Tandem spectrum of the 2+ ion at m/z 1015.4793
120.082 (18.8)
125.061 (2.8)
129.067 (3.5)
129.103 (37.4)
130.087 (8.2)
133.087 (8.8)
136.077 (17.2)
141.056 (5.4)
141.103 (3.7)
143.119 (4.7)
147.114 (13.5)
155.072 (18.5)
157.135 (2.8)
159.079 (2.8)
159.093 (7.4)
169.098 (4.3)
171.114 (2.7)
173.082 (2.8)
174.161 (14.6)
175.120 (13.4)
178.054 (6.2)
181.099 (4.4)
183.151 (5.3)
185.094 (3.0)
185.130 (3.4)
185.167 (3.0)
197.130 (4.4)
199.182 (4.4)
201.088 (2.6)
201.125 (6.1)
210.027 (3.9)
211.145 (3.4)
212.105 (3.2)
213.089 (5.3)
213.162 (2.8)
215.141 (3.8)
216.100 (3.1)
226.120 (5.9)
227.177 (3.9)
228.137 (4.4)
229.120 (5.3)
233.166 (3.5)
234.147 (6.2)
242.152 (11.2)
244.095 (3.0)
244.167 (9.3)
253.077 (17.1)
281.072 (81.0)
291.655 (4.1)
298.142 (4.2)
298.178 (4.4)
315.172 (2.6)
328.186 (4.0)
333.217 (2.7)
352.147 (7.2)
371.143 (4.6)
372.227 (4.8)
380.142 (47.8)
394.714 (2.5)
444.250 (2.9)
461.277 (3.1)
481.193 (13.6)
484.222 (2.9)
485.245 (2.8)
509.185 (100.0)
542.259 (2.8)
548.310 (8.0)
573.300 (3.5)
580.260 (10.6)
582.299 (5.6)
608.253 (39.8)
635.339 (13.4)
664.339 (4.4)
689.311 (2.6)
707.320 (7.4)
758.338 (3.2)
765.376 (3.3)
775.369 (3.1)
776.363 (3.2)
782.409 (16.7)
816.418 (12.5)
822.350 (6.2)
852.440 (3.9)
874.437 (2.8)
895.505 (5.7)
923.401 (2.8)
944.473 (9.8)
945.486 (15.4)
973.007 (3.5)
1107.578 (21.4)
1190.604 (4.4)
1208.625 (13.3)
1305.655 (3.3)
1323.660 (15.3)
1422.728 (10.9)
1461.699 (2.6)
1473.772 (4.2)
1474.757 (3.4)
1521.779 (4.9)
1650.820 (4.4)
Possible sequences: {"C(pyrocam)HVEVVDTPDIFSSQVSK": 0.75, "anything else": 0.25}
Fragment matches: 147.114 y1 | 234.147 y2 | 333.217 y3 | 461.277 y4 | 548.310 y5 | 635.339 y6 | 782.409 y7 | 895.505 y8 | 1107.578 y10 | 1208.625 y11 | 1323.660 y12 | 1422.728 y13 | 1521.779 y14 | 1650.820 y15 | 281.072 b2 | 380.142 b3 | 509.185 b4 | 608.253 b5 | 707.320 b6 | 822.350 b7 | 923.401 b8 | 129.103 y1-H2O | 130.087 y1-NH3 | 444.250 y4-NH3 | 765.376 y7-NH3 | 1190.604 y11-H2O | 1305.655 y12-H2O | 689.311 b6-H2O | 253.077 a2 | 352.147 a3 | 481.193 a4 | 580.260 a5 | 185.094 internal-PD-CO | 201.125 internal-VE-CO | 213.089 internal-PD | 216.100 internal-SQ | 228.137 internal-QV | 229.120 internal-VE | 120.082 immonium F

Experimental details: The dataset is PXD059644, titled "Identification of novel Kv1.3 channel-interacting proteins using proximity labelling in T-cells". Taxon: Homo sapiens. Recorded for this sample: strain: Jurkat clone E6-1; material: cells; medium: RPMI-1640 with 10% FBS. The protease here was trypsin. Acquired on Q Exactive. The software merged each recognised isotope cluster into one peak at charge 1.